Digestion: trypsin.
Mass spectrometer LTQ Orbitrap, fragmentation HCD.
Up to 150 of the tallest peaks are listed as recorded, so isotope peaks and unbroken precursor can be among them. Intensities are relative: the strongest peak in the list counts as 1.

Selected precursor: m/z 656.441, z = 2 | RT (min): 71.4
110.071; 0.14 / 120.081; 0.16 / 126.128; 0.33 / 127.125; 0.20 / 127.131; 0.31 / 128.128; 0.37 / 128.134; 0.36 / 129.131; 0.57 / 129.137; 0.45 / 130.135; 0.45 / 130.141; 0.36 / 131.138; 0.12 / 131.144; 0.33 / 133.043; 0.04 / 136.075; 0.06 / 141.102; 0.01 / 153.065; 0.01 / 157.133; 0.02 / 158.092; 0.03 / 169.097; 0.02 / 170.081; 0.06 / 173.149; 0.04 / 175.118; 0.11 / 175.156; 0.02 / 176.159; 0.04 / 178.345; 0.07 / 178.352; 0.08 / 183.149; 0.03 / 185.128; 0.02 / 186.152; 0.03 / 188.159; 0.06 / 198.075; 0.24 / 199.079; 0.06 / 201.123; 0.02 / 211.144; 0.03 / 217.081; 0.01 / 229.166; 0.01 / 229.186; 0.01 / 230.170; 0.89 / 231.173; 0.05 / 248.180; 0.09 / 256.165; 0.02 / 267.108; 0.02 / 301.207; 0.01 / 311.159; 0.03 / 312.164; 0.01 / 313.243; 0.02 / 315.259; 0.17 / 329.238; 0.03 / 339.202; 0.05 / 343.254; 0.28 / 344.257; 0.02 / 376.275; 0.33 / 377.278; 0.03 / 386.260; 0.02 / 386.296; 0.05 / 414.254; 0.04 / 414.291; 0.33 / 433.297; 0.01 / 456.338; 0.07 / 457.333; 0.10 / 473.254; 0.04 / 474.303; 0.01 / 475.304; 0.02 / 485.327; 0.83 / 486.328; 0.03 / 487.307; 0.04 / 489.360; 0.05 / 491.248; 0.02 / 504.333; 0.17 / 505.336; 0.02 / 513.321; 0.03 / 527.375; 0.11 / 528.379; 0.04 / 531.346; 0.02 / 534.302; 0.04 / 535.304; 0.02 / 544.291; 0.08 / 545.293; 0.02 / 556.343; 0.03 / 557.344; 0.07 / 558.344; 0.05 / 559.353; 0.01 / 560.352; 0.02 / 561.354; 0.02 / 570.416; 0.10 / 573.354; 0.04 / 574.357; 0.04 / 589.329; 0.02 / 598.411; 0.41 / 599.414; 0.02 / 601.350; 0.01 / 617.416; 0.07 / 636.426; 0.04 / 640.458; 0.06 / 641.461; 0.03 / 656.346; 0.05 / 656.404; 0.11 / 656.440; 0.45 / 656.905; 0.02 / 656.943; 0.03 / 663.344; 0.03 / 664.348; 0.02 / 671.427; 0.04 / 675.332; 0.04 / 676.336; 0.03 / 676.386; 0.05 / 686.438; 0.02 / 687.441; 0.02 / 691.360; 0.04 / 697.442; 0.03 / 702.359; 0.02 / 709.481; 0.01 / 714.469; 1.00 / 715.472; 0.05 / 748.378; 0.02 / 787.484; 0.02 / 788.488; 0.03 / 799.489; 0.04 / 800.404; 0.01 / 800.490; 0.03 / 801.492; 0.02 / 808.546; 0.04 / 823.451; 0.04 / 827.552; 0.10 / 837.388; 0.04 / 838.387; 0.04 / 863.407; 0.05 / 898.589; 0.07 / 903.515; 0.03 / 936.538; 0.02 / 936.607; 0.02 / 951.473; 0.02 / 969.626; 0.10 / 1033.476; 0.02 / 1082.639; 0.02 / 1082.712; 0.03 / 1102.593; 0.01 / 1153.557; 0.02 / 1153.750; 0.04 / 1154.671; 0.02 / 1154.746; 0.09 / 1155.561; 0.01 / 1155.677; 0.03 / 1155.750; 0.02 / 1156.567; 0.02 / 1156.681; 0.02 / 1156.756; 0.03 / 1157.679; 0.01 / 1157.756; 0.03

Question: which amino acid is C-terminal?
K, that is, lysine.

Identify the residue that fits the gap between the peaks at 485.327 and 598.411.
Difference 113.084, in line with leucine or isoleucine (L/I) (residue mass 113.084).

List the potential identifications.
[+229.1629]-LAAIPLQK[+229.1629] [99%]

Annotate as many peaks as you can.
376.28: y1 +K[+229.1629], 504.33: y2 +Q, 617.42: y3 +L, 714.47: y4 +P, 827.55: y5 +I, 898.59: y6 +A, 969.63: y7 +A, 343.25: b1 +[+229.1629]-L, 414.29: b2 +A, 485.33: b3 +A, 598.41: b4 +I, 808.55: b6 +PL, 936.61: b7 +Q, 487.31: y2-NH3, 697.44: y4-NH3, 315.26: a1, 386.30: a2, 457.33: a3, 570.42: a4, 656.44: precursor 2+, 157.13: int. AI-CO, 183.15: int. IP-CO, 185.13: int. AI, 211.14: int. IP, 256.17: int. AAI, 339.20: int. PLQ, 230.17: intact tag, 126.13: reporter ion, 127.13: reporter ion, 127.13: reporter ion, 128.13: reporter ion, 128.13: reporter ion, 129.13: reporter ion, 129.14: reporter ion, 130.14: reporter ion, 130.14: reporter ion, 131.14: reporter ion, 131.14: reporter ion, 231.17: intact tag isotope, 344.26: b1 isotope, 377.28: y1 isotope, 486.33: b3 isotope, 505.34: y2 isotope, 599.41: b4 isotope, 656.94: precursor 2+ isotope, 715.47: y4 isotope

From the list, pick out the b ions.
b1, b2, b3, b4, b6 and b7.

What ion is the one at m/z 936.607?
m/z 936.607: b7, the first 7 residues (LAAIPLQ), charge 1+.